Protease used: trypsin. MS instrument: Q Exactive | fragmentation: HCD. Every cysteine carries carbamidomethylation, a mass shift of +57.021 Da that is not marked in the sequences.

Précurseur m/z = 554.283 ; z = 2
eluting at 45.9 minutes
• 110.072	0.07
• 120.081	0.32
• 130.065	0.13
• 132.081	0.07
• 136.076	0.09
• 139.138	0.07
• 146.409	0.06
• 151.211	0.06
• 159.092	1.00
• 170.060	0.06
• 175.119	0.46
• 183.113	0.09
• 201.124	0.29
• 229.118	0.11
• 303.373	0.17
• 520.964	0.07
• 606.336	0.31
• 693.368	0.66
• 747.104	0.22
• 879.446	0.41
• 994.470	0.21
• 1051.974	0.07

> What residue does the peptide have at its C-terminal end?
R, arginine.

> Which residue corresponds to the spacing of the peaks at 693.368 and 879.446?
Observed difference: 186.078. Matching residue: tryptophan (W). Residue mass: 186.079.

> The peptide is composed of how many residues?
Number of residues: 9.

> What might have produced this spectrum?
LDWSANFVR
Reliability: 99%
Could also be: none

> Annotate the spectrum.
120.081	imm. F
159.092	imm. W
175.119	y1
201.124	a2
229.118	b2
606.336	y5
693.368	y6
879.446	y7
994.470	y8

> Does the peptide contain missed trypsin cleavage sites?
None.

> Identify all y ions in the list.
y1, y5, y6, y7 and y8.